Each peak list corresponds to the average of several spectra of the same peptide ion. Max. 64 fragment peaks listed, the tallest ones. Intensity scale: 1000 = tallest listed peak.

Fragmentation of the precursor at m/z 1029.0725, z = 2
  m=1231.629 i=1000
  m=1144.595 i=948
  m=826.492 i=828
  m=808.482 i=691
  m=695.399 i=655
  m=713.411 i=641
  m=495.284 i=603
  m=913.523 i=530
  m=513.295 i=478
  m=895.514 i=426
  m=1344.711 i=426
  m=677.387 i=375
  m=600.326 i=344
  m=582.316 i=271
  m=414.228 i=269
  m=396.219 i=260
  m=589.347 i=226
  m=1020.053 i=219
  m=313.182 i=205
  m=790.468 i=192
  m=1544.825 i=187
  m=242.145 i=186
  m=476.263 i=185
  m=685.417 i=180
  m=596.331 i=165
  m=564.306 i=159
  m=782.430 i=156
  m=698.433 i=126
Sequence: LQATVSLLSPSEEIIESLK 99%
Elemental formula: C91H157N21O32 | Matched intensity: 89% | Residues whose order the peaks leave open: L1-Q2, P10-I14, E16-K19
Peaks accounted for: {"b2": 242.145, "b3": 313.182, "b4-H2O": 396.219, "b4": 414.228, "y4": 476.263, "b5-H2O": 495.284, "b5": 513.295, "b6-H2O": 582.316, "y5": 589.347, "b6": 600.326, "a7": 685.417, "b7-H2O": 695.399, "b7": 713.411, "b8-H2O": 808.482, "b8": 826.492, "b9-H2O": 895.514, "b9": 913.523, "precursor-H2O^2+": 1020.053, "y10": 1144.595, "y11": 1231.629, "y12": 1344.711, "y14": 1544.825}

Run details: Source species: Zea mays. Precursors were fragmented using CID.